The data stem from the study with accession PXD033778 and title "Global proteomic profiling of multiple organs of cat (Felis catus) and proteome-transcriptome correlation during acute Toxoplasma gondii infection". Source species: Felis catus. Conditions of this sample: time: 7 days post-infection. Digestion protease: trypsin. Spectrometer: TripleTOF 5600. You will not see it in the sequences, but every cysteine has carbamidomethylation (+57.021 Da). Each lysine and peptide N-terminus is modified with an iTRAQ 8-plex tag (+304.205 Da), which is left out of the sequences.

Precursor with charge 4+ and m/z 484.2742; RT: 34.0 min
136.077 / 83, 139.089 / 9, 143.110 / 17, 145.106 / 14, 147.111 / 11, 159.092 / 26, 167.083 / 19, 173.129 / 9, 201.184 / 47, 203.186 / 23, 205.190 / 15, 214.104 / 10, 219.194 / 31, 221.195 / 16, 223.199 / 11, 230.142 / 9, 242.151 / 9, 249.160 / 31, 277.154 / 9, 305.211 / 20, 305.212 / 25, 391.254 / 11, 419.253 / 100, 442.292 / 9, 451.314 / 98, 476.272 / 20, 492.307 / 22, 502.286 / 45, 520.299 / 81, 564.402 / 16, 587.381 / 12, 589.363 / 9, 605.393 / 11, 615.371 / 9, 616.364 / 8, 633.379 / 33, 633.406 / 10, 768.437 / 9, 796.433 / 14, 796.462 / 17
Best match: NTLYLEMNSLK
ID confidence: 35%
Other candidates: NTLYLQMDSLK (confidence 30%); NTLYLDMNTLK (confidence 20%)
The evidence is split between these peptides.
Peaks accounted for under the best match: y1 (451.314), y2 (564.402), b1 (419.253), b2 (520.299), b3 (633.379), b4 (796.462), b2-H2O (502.286), b3-H2O (615.371), b3-NH3 (616.364), a1 (391.254), a2 (492.307), a3 (605.393), int LY-CO (249.160), int LY (277.154), Imm-Y (136.077), tag ion (305.211)